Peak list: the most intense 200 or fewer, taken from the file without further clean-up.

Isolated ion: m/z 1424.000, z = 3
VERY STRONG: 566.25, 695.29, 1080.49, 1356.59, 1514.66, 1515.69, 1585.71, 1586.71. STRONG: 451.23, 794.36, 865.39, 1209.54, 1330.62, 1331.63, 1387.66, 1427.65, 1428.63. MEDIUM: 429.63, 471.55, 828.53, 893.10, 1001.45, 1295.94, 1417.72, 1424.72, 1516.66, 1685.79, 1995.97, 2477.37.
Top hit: VKDAIDQAC[Carbamidomethyl]SELGPVDALINC[Carbamidomethyl]AGTSVASAFENTAVEDFER
Assignment confidence: good
PTMs: carbamidomethylation on C9 and carbamidomethylation on C21 | Chemical formula: C180H285N49O67S2 | Calculated monoisotopic mass: 4268.9842 Da | Bonds covered: 15 of 39 | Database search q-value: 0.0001 | Source protein: 3-dehydrosphinganine reductase (TRIADDRAFT_52550, B3RJ30) | Residues: 97-136 | Precursor neutral mass: 4268.978 Da | Order taken from the database: V1-C9, S10-L12, P14-I19, N20-V26, N32-T33, F38-R40
Annotation: 451.23 y3; 566.25 y4; 695.29 y5; 794.36 y6; 865.39 y7; 1001.45 b9; 1080.49 y9; 1209.54 y10; 1330.62 b12; 1356.59 y11; 1387.66 b13; 1427.65 y12; 1514.66 y13; 1585.71 y14; 1586.71 y14 isotope; 1995.97 b19

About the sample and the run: Sample species: Trichoplax sp. H2. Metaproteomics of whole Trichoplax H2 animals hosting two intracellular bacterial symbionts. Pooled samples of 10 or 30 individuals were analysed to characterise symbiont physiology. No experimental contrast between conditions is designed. Recorded for this sample: material: whole animals. Digest: trypsin. Fragmentation by HCD; spectra measured on Q Exactive.